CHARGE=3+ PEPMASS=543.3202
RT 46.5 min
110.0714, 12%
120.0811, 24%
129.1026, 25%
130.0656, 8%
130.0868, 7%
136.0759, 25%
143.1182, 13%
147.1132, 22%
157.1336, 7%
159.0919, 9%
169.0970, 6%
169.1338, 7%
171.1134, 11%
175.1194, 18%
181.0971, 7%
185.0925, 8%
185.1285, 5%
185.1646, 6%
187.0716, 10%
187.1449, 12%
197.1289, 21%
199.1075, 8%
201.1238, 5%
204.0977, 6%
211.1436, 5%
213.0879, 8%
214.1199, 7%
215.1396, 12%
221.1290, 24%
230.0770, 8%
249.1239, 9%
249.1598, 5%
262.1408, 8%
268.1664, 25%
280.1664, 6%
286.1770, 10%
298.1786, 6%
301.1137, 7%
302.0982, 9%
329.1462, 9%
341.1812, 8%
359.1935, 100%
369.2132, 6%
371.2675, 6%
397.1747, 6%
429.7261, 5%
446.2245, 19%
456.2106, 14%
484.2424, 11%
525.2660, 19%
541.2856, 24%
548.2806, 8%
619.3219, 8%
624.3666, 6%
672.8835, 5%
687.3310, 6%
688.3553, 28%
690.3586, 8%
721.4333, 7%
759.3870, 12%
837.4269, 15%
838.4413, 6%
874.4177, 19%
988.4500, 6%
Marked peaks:
y1 +K	147.1132
y11^2+	624.3666
y12^2+ +P	672.8835
b2 +GL	171.1134
y1-H2O	129.1026
y1-NH3	130.0868
a2	143.1182
H immonium	110.0714
Possible peptides:
#1 GLLPPVVVNHDLQVK	0.90
Precursor error: -4.3 ppm; Intensity explained: 13%; Cleavages seen: 4 of 14; Residues whose order the peaks leave open: G1-L2, P5-V14

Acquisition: Protein cleavage by trypsin. These are HCD spectra.